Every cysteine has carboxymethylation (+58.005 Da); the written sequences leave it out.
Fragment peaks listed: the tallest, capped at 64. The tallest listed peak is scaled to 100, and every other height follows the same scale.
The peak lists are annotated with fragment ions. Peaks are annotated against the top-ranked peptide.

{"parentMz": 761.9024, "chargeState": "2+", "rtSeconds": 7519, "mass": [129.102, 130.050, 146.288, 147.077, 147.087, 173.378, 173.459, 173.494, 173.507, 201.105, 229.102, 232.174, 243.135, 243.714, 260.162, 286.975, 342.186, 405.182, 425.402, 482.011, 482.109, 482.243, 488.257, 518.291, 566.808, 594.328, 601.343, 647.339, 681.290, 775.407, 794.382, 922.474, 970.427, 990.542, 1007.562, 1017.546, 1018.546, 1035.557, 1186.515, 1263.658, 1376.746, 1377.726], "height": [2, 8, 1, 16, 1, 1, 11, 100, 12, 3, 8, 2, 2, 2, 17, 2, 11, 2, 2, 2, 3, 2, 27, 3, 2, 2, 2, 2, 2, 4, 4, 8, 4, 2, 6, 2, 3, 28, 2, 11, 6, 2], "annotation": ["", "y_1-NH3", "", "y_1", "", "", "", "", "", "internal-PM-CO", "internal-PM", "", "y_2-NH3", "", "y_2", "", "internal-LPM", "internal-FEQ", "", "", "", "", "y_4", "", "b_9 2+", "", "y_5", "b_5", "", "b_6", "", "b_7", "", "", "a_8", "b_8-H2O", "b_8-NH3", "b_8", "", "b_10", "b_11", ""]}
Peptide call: KIEFEQFLPMLQ, very high, 99%
Modified residues: none; Elemental formula: C72H111N15O19S; Calculated mass: 1521.7901 Da; Intensity explained: 51%; Measured neutral mass: 1521.790 Da; Cleavage: one end was not made by the enzyme

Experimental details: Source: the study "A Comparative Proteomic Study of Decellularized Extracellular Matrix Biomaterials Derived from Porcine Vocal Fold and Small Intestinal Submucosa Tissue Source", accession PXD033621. Material from Sus scrofa was analysed. Experimental condition: material: vocal fold; treatment: decellularized. The protein sample was treated with trypsin for digestion. Spectra were acquired on Orbitrap Fusion.